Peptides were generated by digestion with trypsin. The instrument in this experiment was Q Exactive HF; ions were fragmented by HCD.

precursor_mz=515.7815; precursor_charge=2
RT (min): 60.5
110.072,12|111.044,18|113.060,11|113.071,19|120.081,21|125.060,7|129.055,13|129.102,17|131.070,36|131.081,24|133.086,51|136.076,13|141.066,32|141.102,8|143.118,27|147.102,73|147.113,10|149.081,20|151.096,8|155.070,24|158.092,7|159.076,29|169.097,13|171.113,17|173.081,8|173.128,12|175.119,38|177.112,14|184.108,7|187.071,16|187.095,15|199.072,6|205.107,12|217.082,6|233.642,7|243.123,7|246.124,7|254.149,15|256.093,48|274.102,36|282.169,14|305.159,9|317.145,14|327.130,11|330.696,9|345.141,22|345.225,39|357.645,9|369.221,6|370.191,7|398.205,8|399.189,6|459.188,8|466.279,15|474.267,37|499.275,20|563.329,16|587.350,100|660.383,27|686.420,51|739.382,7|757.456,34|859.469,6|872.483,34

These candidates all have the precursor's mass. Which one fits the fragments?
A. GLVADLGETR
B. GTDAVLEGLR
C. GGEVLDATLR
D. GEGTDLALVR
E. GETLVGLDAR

GTDAVLEGLR, listed as B.

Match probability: 0.99
Peak assignments: a(2) 131.081, b(2)-H2O 141.066, internal AV-CO 143.118, y(1)-NH3 158.092, b(2) 159.076, internal AV 171.113, y(1) 175.119, internal DA 187.071, internal TD-H2O 199.072, internal TD 217.082, b(3)-H2O 256.093, b(3) 274.102, a(4) 317.145, b(4)-H2O 327.130, b(4) 345.141, y(3) 345.225, y(4) 474.267, y(5) 587.350, y(6) 686.420, y(7) 757.456, y(8) 872.483